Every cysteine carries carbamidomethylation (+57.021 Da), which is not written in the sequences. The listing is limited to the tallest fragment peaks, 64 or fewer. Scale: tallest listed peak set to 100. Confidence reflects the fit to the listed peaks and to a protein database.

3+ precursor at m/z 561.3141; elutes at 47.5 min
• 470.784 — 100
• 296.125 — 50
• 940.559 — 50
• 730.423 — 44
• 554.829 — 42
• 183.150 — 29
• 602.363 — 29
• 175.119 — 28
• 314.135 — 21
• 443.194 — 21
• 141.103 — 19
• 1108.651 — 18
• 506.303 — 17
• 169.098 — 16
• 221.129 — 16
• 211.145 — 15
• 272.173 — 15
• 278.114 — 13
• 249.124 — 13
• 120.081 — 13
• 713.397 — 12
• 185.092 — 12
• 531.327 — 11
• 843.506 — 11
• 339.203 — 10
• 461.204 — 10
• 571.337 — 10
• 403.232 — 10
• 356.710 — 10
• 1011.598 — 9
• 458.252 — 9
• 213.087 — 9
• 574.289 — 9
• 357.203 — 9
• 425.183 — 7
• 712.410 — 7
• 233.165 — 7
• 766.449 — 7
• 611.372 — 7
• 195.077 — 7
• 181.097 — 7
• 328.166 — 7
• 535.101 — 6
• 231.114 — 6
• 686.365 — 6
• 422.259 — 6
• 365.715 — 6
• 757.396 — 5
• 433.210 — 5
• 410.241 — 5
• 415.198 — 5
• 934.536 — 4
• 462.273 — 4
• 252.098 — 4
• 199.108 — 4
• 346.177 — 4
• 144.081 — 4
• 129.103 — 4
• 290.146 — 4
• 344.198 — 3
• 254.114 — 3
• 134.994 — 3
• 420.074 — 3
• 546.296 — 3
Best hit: DPTFIPAPIQAKTSPV
Match probability: 90%
Precursor error: +7.0 ppm; Source protein: Angiotensinogen (AGT, P01019); Protein positions: 55-70; Protein's organism: Homo sapiens; Measured neutral mass: 1680.920 Da; Residues the ladder does not order: D1-P2, Q10-A11, K12-V16
Annotated peaks: [(120.081, "F immonium"), (141.103, "internal PA-CO"), (169.098, "internal PA"), (185.092, "a2"), (195.077, "b2-H2O"), (213.087, "b2"), (296.125, "b3-H2O"), (314.135, "b3"), (356.710, "y7-H2O++"), (357.203, "y7-NH3++"), (365.715, "y7++"), (422.259, "y8++"), (462.273, "y9-NH3++"), (470.784, "y9++"), (506.303, "y10++"), (531.327, "y5"), (554.829, "y11++"), (602.363, "y12-H2O++"), (611.372, "y12++"), (712.410, "y7-H2O"), (713.397, "y7-NH3"), (730.423, "y7"), (843.506, "y8"), (940.559, "y9"), (1011.598, "y10"), (1108.651, "y11")]

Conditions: Organism: Homo sapiens. Fragmentation type: HCD.